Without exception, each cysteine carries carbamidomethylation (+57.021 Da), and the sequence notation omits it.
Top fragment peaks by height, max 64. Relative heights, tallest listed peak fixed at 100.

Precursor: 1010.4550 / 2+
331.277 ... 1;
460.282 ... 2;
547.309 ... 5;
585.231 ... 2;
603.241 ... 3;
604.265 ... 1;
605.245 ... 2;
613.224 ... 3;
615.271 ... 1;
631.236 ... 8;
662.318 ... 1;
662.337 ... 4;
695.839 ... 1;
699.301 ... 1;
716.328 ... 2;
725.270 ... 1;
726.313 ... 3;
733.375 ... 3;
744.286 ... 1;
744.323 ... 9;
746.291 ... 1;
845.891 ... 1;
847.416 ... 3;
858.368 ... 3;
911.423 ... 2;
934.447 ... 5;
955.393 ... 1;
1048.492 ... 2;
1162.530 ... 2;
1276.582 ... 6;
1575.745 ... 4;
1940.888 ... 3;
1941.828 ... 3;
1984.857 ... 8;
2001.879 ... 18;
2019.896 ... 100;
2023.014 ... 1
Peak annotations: [(460.282, "y4"), (547.309, "y5"), (662.337, "y6"), (733.375, "y7"), (847.416, "y8"), (934.447, "y9"), (1048.492, "y10"), (1162.530, "y11"), (1276.582, "y12"), (1575.745, "y14"), (845.891, "y15^2+"), (631.236, "b5"), (744.323, "b6"), (858.368, "b7"), (613.224, "b5-18"), (726.313, "b6-18"), (955.393, "b8-17"), (603.241, "a5"), (716.328, "a6"), (2019.896, "prec")]
Putative peptide: EAEDWLNNNSNADSEALK, 99%
PTMs: none; Elemental formula: C83H126N24O35; Calculated mass: 2018.8817 Da; Precursor mass error: +6.8 ppm; Intensity explained: 78%; Bonds covered: 12 of 17; Protein: Endoplasmic reticulum chaperone BIP (BIP, A0A509AJG0); Protein positions: 596-613; Taxon: Plasmodium berghei; Stretches of unproven order: E1-E3, E15-K18

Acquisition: Digestion of the proteins employed trypsin. Tandem mass spectra were obtained on timsTOF Pro.